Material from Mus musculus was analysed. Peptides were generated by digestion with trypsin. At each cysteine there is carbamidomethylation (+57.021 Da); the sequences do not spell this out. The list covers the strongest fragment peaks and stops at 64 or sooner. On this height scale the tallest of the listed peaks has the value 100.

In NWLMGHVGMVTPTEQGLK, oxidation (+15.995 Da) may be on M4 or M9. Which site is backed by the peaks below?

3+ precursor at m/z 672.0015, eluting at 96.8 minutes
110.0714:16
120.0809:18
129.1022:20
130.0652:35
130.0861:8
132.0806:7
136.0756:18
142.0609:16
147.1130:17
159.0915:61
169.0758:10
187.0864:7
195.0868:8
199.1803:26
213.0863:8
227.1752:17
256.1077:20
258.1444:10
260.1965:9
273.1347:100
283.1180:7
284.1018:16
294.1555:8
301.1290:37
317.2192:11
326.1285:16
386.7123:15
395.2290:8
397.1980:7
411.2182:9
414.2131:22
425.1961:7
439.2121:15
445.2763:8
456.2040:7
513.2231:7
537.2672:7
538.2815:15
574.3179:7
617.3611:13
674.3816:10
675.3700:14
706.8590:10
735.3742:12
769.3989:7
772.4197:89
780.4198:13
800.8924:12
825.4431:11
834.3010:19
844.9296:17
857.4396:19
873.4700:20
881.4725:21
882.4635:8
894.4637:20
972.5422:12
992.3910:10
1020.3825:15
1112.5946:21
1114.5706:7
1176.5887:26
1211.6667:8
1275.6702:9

The assignment to M9 agrees with y13++ at 706.8590, y14++ at 735.3742 and y11 at 1176.5887, while the assignment to M4 does not. Answer: M9 (NWLMGHVGM[Oxidation]VTPTEQGLK).

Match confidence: very high
Peak assignments: 110.07 immonium H, 129.10 y1-H2O, 130.09 y1-NH3, 147.11 y1, 159.09 immonium W, 195.09 internal GH, 260.20 y2, 273.13 a2, 283.12 b2-H2O, 284.10 b2-NH3, 294.16 internal GHV, 301.13 b2, 317.22 y3, 326.13 internal MGH, 386.71 y7++, 414.21 b3, 425.20 internal MGHV, 439.21 b8-H2O++, 445.28 y4, 513.22 b9-NH3++, 574.32 y5, 675.37 y6, 706.86 y13++, 735.37 y14++, 772.42 y7, 800.89 y15++, 857.44 y16++, 873.47 y8, 972.54 y9, 1112.59 y11-CH4SO, 1176.59 y11, 1211.67 y12-CH4SO, 1275.67 y12